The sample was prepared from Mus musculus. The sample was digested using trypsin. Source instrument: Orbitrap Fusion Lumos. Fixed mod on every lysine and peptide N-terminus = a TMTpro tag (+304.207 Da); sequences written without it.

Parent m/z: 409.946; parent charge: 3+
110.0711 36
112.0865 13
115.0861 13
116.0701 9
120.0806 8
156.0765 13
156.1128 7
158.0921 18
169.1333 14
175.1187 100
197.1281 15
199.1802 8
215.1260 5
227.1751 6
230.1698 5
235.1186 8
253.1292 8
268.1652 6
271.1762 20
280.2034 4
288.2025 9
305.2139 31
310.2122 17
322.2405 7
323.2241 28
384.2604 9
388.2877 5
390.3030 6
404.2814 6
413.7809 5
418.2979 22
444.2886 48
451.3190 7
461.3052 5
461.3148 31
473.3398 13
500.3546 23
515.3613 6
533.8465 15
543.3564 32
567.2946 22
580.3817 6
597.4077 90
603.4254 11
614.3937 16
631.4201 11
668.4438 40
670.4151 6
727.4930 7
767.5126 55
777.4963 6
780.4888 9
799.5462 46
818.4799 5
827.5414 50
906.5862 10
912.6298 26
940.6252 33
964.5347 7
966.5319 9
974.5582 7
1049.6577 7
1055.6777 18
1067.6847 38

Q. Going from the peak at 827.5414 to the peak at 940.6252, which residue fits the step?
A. Taking the difference yields 113.0838, in agreement with leucine or isoleucine (L/I), residue mass 113.0841.

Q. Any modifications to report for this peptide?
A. No.

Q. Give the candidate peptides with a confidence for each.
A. RVAPVLIR
Estimated confidence: 99%

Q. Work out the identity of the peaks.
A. {"y1": 175.12, "y2": 288.20, "y4": 500.35, "y5": 597.41, "y6": 668.44, "y7": 767.51, "y7++": 384.26, "b1": 461.31, "b3": 631.42, "b5": 827.54, "b6": 940.63, "y1-NH3": 158.09, "y2-NH3": 271.18, "y5-NH3": 580.38, "b2-NH3": 543.36, "b3-NH3": 614.39, "a3": 603.43, "a5": 799.55, "a6": 912.63, "internal PV-CO": 169.13, "internal PV": 197.13, "internal LI-CO": 199.18, "internal LI": 227.18, "internal VAP": 268.17, "internal PVL": 310.21, "imm. R-NH3": 112.09, "tag ion": 305.21}